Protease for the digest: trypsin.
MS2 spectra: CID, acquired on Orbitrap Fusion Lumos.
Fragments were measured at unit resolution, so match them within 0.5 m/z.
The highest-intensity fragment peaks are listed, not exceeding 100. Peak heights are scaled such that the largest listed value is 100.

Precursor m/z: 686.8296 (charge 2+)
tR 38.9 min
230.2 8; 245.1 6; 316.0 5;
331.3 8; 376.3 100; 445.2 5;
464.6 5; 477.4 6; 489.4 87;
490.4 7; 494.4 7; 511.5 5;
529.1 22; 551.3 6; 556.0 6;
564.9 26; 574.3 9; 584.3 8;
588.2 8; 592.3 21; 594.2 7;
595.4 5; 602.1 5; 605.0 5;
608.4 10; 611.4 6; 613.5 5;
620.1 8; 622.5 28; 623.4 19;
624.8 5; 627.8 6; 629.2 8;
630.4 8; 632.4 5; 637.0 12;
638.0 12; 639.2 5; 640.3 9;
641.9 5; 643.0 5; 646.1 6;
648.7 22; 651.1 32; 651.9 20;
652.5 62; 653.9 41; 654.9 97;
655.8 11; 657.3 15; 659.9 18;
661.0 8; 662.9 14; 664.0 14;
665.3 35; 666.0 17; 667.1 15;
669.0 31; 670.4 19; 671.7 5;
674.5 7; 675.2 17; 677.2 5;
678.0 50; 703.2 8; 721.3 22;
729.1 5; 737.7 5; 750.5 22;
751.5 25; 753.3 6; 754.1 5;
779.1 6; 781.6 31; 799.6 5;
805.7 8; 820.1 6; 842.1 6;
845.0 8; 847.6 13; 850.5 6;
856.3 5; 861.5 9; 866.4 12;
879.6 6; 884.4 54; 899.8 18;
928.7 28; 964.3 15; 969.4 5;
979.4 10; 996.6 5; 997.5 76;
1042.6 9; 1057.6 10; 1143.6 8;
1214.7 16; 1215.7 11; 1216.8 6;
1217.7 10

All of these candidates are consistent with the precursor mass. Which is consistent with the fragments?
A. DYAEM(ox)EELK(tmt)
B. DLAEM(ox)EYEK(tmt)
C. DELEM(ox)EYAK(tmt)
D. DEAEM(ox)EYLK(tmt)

Best fit: D

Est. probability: 0.99
Fragment assignments:
m/z 245.1: b2
m/z 376.3: y1
m/z 445.2: b4
m/z 489.4: y2
m/z 490.4: y2+i
m/z 564.9: y7^2
m/z 574.3: b5-H2O
m/z 592.3: b5
m/z 652.5: y3
m/z 678.0: precursor-H2O^2
m/z 703.2: b6-H2O
m/z 721.3: b6
m/z 781.6: y4
m/z 866.4: b7-H2O
m/z 884.4: b7
m/z 928.7: y5
m/z 979.4: b8-H2O
m/z 997.5: b8
m/z 1057.6: y6